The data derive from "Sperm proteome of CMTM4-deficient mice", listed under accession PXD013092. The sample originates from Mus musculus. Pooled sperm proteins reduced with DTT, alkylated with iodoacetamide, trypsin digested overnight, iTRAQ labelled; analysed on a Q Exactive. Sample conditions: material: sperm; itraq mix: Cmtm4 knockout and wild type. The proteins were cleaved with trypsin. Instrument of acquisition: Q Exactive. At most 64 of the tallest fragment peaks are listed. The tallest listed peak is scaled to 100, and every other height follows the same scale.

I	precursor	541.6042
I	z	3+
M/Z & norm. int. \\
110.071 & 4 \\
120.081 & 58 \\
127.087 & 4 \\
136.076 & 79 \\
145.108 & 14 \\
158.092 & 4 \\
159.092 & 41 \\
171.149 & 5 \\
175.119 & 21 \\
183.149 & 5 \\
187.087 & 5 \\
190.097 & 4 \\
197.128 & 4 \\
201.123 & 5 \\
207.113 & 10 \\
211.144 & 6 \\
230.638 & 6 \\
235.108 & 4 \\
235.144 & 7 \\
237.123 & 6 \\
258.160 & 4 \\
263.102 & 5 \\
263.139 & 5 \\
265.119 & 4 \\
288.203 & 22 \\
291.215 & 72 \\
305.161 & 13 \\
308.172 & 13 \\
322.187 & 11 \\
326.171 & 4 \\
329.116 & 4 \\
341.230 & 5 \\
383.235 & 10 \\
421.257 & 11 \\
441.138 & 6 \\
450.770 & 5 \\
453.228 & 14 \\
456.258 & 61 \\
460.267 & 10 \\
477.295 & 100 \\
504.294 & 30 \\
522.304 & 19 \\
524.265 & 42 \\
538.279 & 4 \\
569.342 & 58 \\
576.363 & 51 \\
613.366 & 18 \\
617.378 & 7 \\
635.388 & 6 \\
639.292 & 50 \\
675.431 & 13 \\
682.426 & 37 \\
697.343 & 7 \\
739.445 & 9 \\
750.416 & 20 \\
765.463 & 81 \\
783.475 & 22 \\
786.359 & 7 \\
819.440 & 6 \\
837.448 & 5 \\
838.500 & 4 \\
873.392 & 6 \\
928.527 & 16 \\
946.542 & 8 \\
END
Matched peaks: {"y_1": 175.119, "y_2": 322.187, "y_3": 453.228, "y_4": 524.265, "y_5": 639.292, "y_6": 786.359, "y_7": 873.392, "b_1": 308.172, "b_2": 421.257, "b_3": 522.304, "b_4": 635.388, "b_5": 750.416, "b_6": 837.448, "y_1-17": 158.092, "y_2-17": 305.161, "b_3-18": 504.294, "b_4-18": 617.378, "b_6-18": 819.440, "immonium F": 120.081, "immonium Y": 136.076, "whole tag": 145.108}
Best candidate: [iTRAQ4plex]-YLTLDSFDAMFR
Est. probability: 0.99
Lower-ranked matches: -
Formula: C72[13C]3H111N16[15N]O21S; Precursor mass error: -1.5 ppm; Intensity explained: 36%; Bond coverage: 11 of 11; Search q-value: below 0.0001; Source protein: Cytoplasmic FMR1-interacting protein 1 (Cyfip1, Q7TMB8); Species: Mus musculus; Observed mass: 1621.791 Da